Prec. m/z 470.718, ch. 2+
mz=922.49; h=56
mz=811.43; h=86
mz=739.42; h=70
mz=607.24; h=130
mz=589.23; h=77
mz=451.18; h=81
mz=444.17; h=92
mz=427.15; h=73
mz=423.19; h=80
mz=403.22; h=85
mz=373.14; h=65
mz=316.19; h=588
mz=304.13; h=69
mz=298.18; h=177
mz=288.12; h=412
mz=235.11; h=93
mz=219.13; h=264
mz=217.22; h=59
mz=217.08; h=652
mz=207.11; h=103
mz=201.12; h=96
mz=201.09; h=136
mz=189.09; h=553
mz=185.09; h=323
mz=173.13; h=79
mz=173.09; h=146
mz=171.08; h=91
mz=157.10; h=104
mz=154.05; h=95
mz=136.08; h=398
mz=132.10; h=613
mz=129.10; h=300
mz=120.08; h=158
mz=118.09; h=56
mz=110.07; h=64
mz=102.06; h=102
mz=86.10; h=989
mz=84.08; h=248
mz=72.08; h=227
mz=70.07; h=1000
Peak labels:
ion	m/z
imm. P	70.07
imm. L/I	86.10
imm. E	102.06
y1	132.10
imm. Y	136.08
SP-CO internal	157.10
EA-CO internal	173.09
SP internal	185.09
a2	189.09
EA internal	201.09
y2-H2O	201.12
AY-CO internal	207.11
b2	217.08
y2	219.13
AY internal	235.11
b3	288.12
y3-H2O	298.18
y3	316.19
y4	403.22
a4	423.19
b4	451.18
b6-H2O	607.24
Peptide: SEAYSSPSI
Chance of being right: 99%
Mods: none; Molecular formula: C40H61N9O17; Matched intensity: 78%; Backbone bonds with an ion: 7 of 8; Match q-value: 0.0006; Protein's organism: Homo sapiens; Order not fixed by the main ion series: S1-E2

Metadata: The sample originates from Homo sapiens. Sample details: extract: MHC class I immunoprecipitated peptides. The peptides went into the measurement without being digested by a protease. MS/MS acquired on orbitrap.